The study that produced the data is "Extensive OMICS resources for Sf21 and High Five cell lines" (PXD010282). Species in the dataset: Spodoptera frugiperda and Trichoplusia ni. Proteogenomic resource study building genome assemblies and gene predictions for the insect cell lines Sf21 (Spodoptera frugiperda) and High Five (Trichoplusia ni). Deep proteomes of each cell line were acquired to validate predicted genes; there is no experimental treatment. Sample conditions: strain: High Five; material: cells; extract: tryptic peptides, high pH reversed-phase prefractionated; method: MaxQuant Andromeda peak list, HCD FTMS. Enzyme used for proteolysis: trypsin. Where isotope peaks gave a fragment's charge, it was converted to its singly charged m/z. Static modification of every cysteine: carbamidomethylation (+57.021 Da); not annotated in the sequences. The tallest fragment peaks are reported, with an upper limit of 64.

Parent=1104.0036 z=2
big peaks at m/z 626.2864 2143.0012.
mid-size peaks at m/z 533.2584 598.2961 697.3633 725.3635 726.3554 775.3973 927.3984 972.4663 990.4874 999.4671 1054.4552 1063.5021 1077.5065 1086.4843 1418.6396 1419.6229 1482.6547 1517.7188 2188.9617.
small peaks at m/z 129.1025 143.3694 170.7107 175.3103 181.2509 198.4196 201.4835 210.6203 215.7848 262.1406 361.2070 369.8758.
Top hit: ISSSNHVGNSM(ox)SSQNKGDVDK (confidence 90%)
Modifications: oxidation on M11; Elemental formula: C86H143N29O37S; Mass error: +0.3 ppm; Cleavages seen: 7 of 20; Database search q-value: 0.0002; Protein: RNA helicase (LOC113497171, A0A7E5VVL7); Position in protein: 7-27
Ion assignments:
m/z 626.2864: b6+
m/z 725.3635: b7+
m/z 1482.6547: y14+
m/z 598.2961: a6+
m/z 533.2584: y5+
m/z 1517.7188: y15-CH4SO+
m/z 775.3973: y7+
m/z 697.3633: a7+
m/z 990.4874: y9+
m/z 262.1406: y2+
m/z 361.2070: y3+
m/z 129.1025: y1-H2O+